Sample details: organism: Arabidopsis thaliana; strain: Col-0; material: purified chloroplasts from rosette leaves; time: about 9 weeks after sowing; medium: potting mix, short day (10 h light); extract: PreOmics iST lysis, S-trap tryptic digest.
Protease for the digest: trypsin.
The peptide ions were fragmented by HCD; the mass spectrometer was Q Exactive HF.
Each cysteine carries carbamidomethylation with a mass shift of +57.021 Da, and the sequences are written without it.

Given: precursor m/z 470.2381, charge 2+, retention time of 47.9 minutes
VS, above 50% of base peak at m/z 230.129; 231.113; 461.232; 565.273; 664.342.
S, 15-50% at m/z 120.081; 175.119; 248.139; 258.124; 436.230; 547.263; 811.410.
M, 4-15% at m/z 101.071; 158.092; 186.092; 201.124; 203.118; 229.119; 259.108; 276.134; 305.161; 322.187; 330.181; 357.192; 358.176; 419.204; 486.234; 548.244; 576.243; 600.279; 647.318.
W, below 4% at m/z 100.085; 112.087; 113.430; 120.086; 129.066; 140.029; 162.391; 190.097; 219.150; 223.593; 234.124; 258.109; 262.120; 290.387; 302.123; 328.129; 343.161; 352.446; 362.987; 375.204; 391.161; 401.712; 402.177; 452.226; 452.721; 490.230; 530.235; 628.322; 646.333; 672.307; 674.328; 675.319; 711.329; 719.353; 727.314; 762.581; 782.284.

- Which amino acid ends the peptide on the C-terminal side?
  R = arginine.

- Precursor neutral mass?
  Multiplying (m/z − 1.00728) by 2 gives a neutral mass of 938.462 Da.

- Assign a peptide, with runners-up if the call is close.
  {"QFVENFR": "confident"}

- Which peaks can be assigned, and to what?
  a1 = 101.071, immonium R-NH3 = 112.087, immonium F = 120.081, y1-NH3 = 158.092, y1 = 175.119, VE-CO internal = 201.124, VE internal = 229.119, NF-CO internal = 234.124, a2 = 248.139, b2-H2O = 258.124, b2-NH3 = 259.108, NF internal = 262.120, b2 = 276.134, y2-NH3 = 305.161, y2 = 322.187, VEN internal = 343.161, b3-H2O = 357.192, b3-NH3 = 358.176, b3 = 375.204, ENF internal = 391.161, y3-NH3 = 419.204, y3 = 436.230, precursor-H2O++ = 461.232, b4-H2O = 486.234, FVEN internal = 490.230, y4-H2O = 547.263, y4-NH3 = 548.244, y4 = 565.273, b5-H2O = 600.279, y5-H2O = 646.333, y5-NH3 = 647.318, y5 = 664.342, y6 = 811.410

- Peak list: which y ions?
  y1, y2, y3, y4, y5 and y6.

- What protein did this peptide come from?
  Protochlorophyllide reductase C, chloroplastic (PORC, O48741, Arabidopsis thaliana), residues 156 to 162 (shared; other genes: 1).

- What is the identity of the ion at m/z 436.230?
  That's y3 at m/z 436.230, in other words the last 3 residues (NFR), charge 1+.